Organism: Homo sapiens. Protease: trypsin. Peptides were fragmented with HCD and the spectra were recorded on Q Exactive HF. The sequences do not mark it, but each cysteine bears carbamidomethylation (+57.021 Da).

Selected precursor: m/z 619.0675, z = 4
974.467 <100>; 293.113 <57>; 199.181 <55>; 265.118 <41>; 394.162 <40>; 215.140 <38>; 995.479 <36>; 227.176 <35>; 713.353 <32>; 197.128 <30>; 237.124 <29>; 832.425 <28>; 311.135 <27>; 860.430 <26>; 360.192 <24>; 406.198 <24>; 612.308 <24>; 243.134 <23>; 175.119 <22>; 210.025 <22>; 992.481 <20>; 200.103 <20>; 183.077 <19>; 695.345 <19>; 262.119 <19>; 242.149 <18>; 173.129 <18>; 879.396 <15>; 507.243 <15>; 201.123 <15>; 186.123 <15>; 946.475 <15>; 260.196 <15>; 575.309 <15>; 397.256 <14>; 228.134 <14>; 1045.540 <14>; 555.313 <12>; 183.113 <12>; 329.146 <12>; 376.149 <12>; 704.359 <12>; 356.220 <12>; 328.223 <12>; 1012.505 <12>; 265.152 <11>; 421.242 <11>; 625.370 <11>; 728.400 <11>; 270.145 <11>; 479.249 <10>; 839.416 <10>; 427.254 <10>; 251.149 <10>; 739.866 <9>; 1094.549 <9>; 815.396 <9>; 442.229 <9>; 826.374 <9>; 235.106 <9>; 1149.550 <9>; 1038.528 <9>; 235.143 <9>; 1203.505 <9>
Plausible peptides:
1. LLEAQLQAQSLEHEEEVEHLK (very strong)
Mods: none
Chemical formula: C107H173N29O38
Monoisotopic mass: 2472.2496 Da
Error: -3.5 ppm
Intensity explained: 26%
Cleavages seen: 13 of 20
Source protein: Unconventional myosin-Vb (MYO5B, Q9ULV0)
Residues: 1342-1362
Organism: Homo sapiens
Precursor neutral mass: 2472.241 Da
Residues whose order the peaks leave open: L6-Q7, A8-Q9, S10-E12, V17-E18, L20-K21
Peak identities:
199.181 a2
227.176 b2
260.196 y2
311.135 int(EAQ-18)
328.223 a3
329.146 int(EAQ)
356.220 b3
397.256 y3
427.254 b4
442.229 y7(2+)
555.313 b5
625.370 y5
739.866 y12(2+)
839.416 y14(2+)
860.430 b15(2+)
995.479 y8-17
1012.505 y8
1149.550 y9